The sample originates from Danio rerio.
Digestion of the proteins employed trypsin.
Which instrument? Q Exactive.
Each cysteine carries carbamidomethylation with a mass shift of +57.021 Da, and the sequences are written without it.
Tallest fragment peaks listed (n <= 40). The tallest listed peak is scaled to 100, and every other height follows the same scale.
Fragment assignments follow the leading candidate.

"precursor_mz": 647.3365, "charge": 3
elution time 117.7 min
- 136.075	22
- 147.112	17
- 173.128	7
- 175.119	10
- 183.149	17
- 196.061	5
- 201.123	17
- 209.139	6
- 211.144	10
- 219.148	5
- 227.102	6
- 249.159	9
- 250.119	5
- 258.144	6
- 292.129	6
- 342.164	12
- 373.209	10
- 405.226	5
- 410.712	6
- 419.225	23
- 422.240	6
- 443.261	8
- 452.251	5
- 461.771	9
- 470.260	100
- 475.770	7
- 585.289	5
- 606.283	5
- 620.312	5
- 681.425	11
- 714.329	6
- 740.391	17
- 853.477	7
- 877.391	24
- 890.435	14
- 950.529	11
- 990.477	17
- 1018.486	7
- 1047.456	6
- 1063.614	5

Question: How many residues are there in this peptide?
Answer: 17 amino acid residues.

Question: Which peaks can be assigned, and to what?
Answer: Y immonium at 136.075 | y1 at 147.112 | internal PI-CO at 183.149 | internal PI at 211.144 | internal EP at 227.102 | y2-H2O at 258.144 | y3 at 373.209 | b8-NH3^2+ at 410.712 | b8^2+ at 419.225 | b4 at 443.261 | y4-H2O at 452.251 | y4 at 470.260 | b9^2+ at 475.770 | y5 at 585.289 | y6 at 714.329 | b7 at 740.391 | y7 at 877.391 | b9 at 950.529 | y8 at 990.477 | b10 at 1063.614

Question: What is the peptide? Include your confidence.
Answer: KGKEPEAPILYEDPPEK (firm, 99%)

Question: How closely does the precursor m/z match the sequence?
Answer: From the calculated m/z, 647.3386, an error of -3.2 ppm follows.

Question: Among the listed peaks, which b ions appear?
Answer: b4, b7, b8, b9 and b10.

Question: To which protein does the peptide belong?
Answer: DNA repair nuclease APEX1 (apex1, A0MTA1), residues 28 to 44.

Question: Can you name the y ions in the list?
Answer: y1, y3, y4, y5, y6, y7 and y8.